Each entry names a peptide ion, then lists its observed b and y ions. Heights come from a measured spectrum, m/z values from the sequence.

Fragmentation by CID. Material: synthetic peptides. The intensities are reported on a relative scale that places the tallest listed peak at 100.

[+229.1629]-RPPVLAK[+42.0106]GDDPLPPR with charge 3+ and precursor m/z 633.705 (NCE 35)
mz=369.224; y=3; ann=y3
mz=386.271; y=2; ann=b1
mz=396.768; y=1; ann=b5++
mz=517.340; y=4; ann=b7++
mz=518.775; y=1; ann=y9++
mz=545.850; y=2; ann=b8++
mz=579.361; y=45; ann=y5
mz=580.377; y=20; ann=b3
mz=603.364; y=20; ann=b9++
mz=660.877; y=100; ann=b10++
mz=694.388; y=5; ann=y6
mz=709.404; y=1; ann=b11++
mz=765.946; y=6; ann=b12++
mz=792.529; y=4; ann=b5
mz=862.998; y=1; ann=b14++
mz=863.566; y=2; ann=b6
mz=866.437; y=2; ann=y8

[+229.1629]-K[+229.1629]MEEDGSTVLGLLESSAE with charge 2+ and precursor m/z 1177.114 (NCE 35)
mz=522.204; y=1; ann=y5
mz=587.428; y=8; ann=b1
mz=635.288; y=5; ann=y6
mz=718.469; y=45; ann=b2
mz=748.372; y=1; ann=y7
mz=774.921; y=33; ann=b10++
mz=803.432; y=92; ann=b11++
mz=805.394; y=5; ann=y8
mz=847.511; y=10; ann=b3
mz=859.974; y=100; ann=b12++
mz=916.516; y=57; ann=b13++
mz=918.478; y=9; ann=y9
mz=976.554; y=9; ann=b4
mz=981.037; y=98; ann=b14++
mz=1017.546; y=1; ann=y10
mz=1024.553; y=37; ann=b15++
mz=1068.069; y=9; ann=b16++
mz=1091.581; y=75; ann=b5
mz=1103.588; y=15; ann=b17++
mz=1148.602; y=4; ann=b6
mz=1235.634; y=8; ann=b7
mz=1262.647; y=4; ann=y13
mz=1336.682; y=13; ann=b8
mz=1435.750; y=35; ann=b9
mz=1548.834; y=41; ann=b10
mz=1605.856; y=11; ann=b11
mz=1718.940; y=19; ann=b12
mz=1832.024; y=6; ann=b13
mz=1961.067; y=2; ann=b14

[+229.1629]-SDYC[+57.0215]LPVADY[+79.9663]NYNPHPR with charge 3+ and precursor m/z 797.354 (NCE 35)
mz=272.172; y=18; ann=y2
mz=317.202; y=2; ann=b1
mz=392.198; y=2; ann=y6++
mz=409.231; y=5; ann=y3
mz=432.229; y=9; ann=b2
mz=449.220; y=4; ann=y7++
mz=506.283; y=56; ann=y4
mz=570.735; y=14; ann=y8++
mz=595.292; y=8; ann=b3
mz=620.326; y=37; ann=y5
mz=628.248; y=13; ann=y9++
mz=663.767; y=46; ann=y10++
mz=713.301; y=5; ann=y11++
mz=755.323; y=45; ann=b4
mz=761.827; y=87; ann=y12++
mz=783.390; y=18; ann=y6
mz=818.369; y=4; ann=y13++
mz=868.407; y=100; ann=b5
mz=897.433; y=13; ann=y7
mz=898.385; y=8; ann=y14++
mz=965.460; y=4; ann=b6
mz=979.916; y=4; ann=y15++
mz=1037.430; y=7; ann=y16++
mz=1059.945; y=51; ann=b15++
mz=1064.528; y=51; ann=b7
mz=1108.472; y=7; ann=b16++
mz=1135.566; y=21; ann=b8
mz=1140.462; y=10; ann=y8
mz=1250.592; y=10; ann=b9
mz=1255.489; y=18; ann=y9
mz=1326.526; y=17; ann=y10
mz=1425.595; y=2; ann=y11
mz=1493.622; y=2; ann=b10
mz=1522.647; y=7; ann=y12
mz=1607.665; y=1; ann=b11

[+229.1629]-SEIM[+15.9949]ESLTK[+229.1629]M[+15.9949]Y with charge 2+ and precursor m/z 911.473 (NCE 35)
mz=446.245; y=33; ann=b2
mz=747.418; y=100; ann=b9++
mz=820.936; y=100; ann=b10++
mz=835.407; y=33; ann=b5
mz=987.538; y=33; ann=y6

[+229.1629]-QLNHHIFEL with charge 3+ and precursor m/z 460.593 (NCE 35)
mz=132.102; y=2; ann=y1
mz=261.145; y=3; ann=y2
mz=358.229; y=1; ann=b1
mz=361.711; y=1; ann=b4++
mz=408.213; y=4; ann=y3
mz=430.240; y=20; ann=b5++
mz=486.782; y=30; ann=b6++
mz=560.317; y=43; ann=b7++
mz=624.838; y=100; ann=b8++
mz=722.415; y=2; ann=b4

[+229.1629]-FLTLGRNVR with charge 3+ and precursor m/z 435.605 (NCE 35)
mz=175.119; y=37; ann=y1
mz=272.669; y=11; ann=y4++
mz=274.187; y=13; ann=y2
mz=301.180; y=7; ann=y5++
mz=357.722; y=7; ann=y6++
mz=377.239; y=24; ann=b1
mz=388.230; y=35; ann=y3
mz=408.246; y=6; ann=y7++
mz=459.292; y=28; ann=b6++
mz=464.788; y=28; ann=y8++
mz=490.323; y=50; ann=b2
mz=516.314; y=94; ann=b7++
mz=544.331; y=4; ann=y4
mz=565.848; y=100; ann=b8++
mz=591.370; y=94; ann=b3
mz=601.353; y=4; ann=y5
mz=704.454; y=11; ann=b4
mz=761.476; y=7; ann=b5

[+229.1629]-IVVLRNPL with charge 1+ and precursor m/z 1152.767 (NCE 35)
mz=343.198; y=10; ann=y3
mz=442.323; y=37; ann=b2
mz=499.299; y=5; ann=y4
mz=541.391; y=59; ann=b3
mz=612.383; y=5; ann=y5
mz=654.475; y=50; ann=b4
mz=711.451; y=4; ann=y6
mz=810.520; y=95; ann=y7
mz=924.619; y=100; ann=b6
mz=1021.672; y=24; ann=b7

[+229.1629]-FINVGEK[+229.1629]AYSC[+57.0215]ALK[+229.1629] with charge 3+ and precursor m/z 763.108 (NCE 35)
mz=376.276; y=36; ann=y1
mz=377.239; y=36; ann=b1
mz=489.360; y=20; ann=y2
mz=490.323; y=23; ann=b2
mz=560.397; y=21; ann=y3
mz=604.366; y=35; ann=b3
mz=623.882; y=39; ann=b7++
mz=659.400; y=64; ann=b8++
mz=699.913; y=71; ann=y8++
mz=703.434; y=29; ann=b4
mz=720.428; y=26; ann=y4
mz=740.932; y=45; ann=b9++
mz=784.448; y=17; ann=b10++
mz=792.945; y=67; ann=y10++
mz=807.460; y=49; ann=y5
mz=842.479; y=33; ann=y11++
mz=864.463; y=29; ann=b11++
mz=889.498; y=29; ann=b6
mz=899.982; y=96; ann=b12++
mz=956.042; y=100; ann=y13++
mz=970.523; y=37; ann=y6
mz=1041.560; y=26; ann=y7
mz=1246.756; y=2; ann=b7
mz=1317.793; y=2; ann=b8
mz=1398.818; y=2; ann=y8
mz=1480.856; y=2; ann=b9
mz=1527.860; y=2; ann=y9
mz=1567.888; y=1; ann=b10
mz=1584.882; y=3; ann=y10

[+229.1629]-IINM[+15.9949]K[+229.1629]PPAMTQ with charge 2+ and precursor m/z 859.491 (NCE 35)
mz=248.124; y=1; ann=y2
mz=343.254; y=22; ann=b1
mz=456.338; y=20; ann=b2
mz=537.841; y=9; ann=b5++
mz=547.254; y=4; ann=y5
mz=570.381; y=18; ann=b3
mz=586.367; y=6; ann=b6++
mz=631.825; y=1; ann=y9++
mz=634.894; y=2; ann=b7++
mz=644.307; y=90; ann=y6
mz=670.412; y=45; ann=b8++
mz=688.367; y=3; ann=y10++
mz=717.417; y=8; ann=b4
mz=735.932; y=79; ann=b9++
mz=786.456; y=100; ann=b10++
mz=1001.565; y=16; ann=y7
mz=1074.675; y=46; ann=b5
mz=1148.600; y=10; ann=y8
mz=1171.727; y=2; ann=b6
mz=1262.643; y=16; ann=y9
mz=1339.817; y=2; ann=b8
mz=1375.728; y=18; ann=y10
mz=1470.858; y=4; ann=b9

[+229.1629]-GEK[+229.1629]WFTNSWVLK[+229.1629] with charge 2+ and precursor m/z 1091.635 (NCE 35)
mz=376.276; y=65; ann=y1
mz=416.234; y=8; ann=b2
mz=488.295; y=6; ann=y6++
mz=489.360; y=76; ann=y2
mz=538.819; y=2; ann=y7++
mz=588.428; y=35; ann=y3
mz=604.347; y=4; ann=b6++
mz=661.369; y=4; ann=b7++
mz=704.885; y=31; ann=b8++
mz=773.492; y=41; ann=b3
mz=774.508; y=51; ann=y4
mz=797.925; y=24; ann=b9++
mz=847.459; y=57; ann=b10++
mz=861.540; y=96; ann=y5
mz=884.022; y=84; ann=y10++
mz=904.001; y=35; ann=b11++
mz=948.543; y=14; ann=y11++
mz=959.571; y=65; ann=b4
mz=975.582; y=35; ann=y6
mz=1076.630; y=49; ann=y7
mz=1106.640; y=33; ann=b5
mz=1207.688; y=29; ann=b6
mz=1223.699; y=43; ann=y8
mz=1321.730; y=63; ann=b7
mz=1408.763; y=37; ann=b8
mz=1409.778; y=59; ann=y9
mz=1594.842; y=47; ann=b9
mz=1693.910; y=100; ann=b10
mz=1767.036; y=14; ann=y10
mz=1806.994; y=96; ann=b11

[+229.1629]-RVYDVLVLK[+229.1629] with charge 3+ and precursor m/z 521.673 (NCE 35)
mz=324.705; y=2; ann=b3++
mz=376.276; y=29; ann=y1
mz=382.219; y=100; ann=b4++
mz=431.753; y=18; ann=b5++
mz=488.295; y=65; ann=b6++
mz=489.360; y=56; ann=y2
mz=537.829; y=48; ann=b7++
mz=588.428; y=26; ann=y3
mz=589.373; y=7; ann=y8++
mz=594.371; y=11; ann=b8++
mz=701.512; y=9; ann=y4
mz=763.430; y=3; ann=b4
mz=800.581; y=29; ann=y5
mz=862.498; y=6; ann=b5
mz=975.582; y=7; ann=b6
mz=1074.651; y=3; ann=b7

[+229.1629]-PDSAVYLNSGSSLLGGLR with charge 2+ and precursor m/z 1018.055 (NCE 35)
mz=345.224; y=2; ann=y3
mz=402.246; y=6; ann=y4
mz=442.250; y=100; ann=b2
mz=473.769; y=2; ann=y10++
mz=515.330; y=6; ann=y5
mz=529.282; y=31; ann=b3
mz=530.791; y=2; ann=y11++
mz=587.333; y=2; ann=y12++
mz=600.319; y=63; ann=b4
mz=628.414; y=5; ann=y6
mz=699.387; y=84; ann=b5
mz=715.446; y=8; ann=y7
mz=718.399; y=1; ann=y14++
mz=753.917; y=2; ann=y15++
mz=797.433; y=1; ann=y16++
mz=802.478; y=7; ann=y8
mz=854.947; y=2; ann=y17++
mz=859.500; y=23; ann=y9
mz=862.451; y=79; ann=b6
mz=946.532; y=83; ann=y10
mz=975.535; y=53; ann=b7
mz=1060.575; y=50; ann=y11
mz=1089.578; y=27; ann=b8
mz=1173.659; y=54; ann=y12
mz=1176.610; y=11; ann=b9
mz=1233.631; y=6; ann=b10
mz=1320.663; y=8; ann=b11
mz=1336.722; y=92; ann=y13
mz=1407.695; y=3; ann=b12
mz=1435.790; y=30; ann=y14
mz=1506.828; y=18; ann=y15
mz=1520.779; y=6; ann=b13
mz=1593.859; y=95; ann=y16
mz=1633.864; y=8; ann=b14
mz=1690.885; y=5; ann=b15
mz=1708.886; y=6; ann=y17
mz=1747.906; y=2; ann=b16
mz=1860.990; y=13; ann=b17

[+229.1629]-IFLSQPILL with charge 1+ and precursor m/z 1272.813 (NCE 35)
mz=455.323; y=3; ann=y4
mz=490.323; y=13; ann=b2
mz=603.407; y=22; ann=b3
mz=690.439; y=21; ann=b4
mz=818.497; y=100; ann=b5
mz=915.550; y=8; ann=b6
mz=930.566; y=4; ann=y8
mz=1028.634; y=55; ann=b7
mz=1141.718; y=68; ann=b8

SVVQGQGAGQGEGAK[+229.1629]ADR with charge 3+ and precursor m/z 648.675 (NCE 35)
mz=187.108; y=1; ann=b2
mz=286.176; y=5; ann=b3
mz=359.724; y=3; ann=y4++
mz=361.183; y=1; ann=y3
mz=414.235; y=5; ann=b4
mz=423.753; y=14; ann=y6++
mz=471.256; y=4; ann=b5
mz=488.275; y=3; ann=y7++
mz=516.785; y=15; ann=y8++
mz=580.815; y=21; ann=y9++
mz=599.315; y=10; ann=b6
mz=609.325; y=37; ann=y10++
mz=656.336; y=3; ann=b7
mz=673.355; y=51; ann=y12++
mz=727.373; y=5; ann=b8
mz=737.384; y=16; ann=y13++
mz=765.895; y=100; ann=y14++
mz=789.478; y=4; ann=y5
mz=792.421; y=1; ann=b15++
mz=827.939; y=3; ann=b16++
mz=829.924; y=47; ann=y15++
mz=879.458; y=25; ann=y16++
mz=885.453; y=4; ann=b17++
mz=912.453; y=3; ann=b10
mz=1098.517; y=1; ann=b12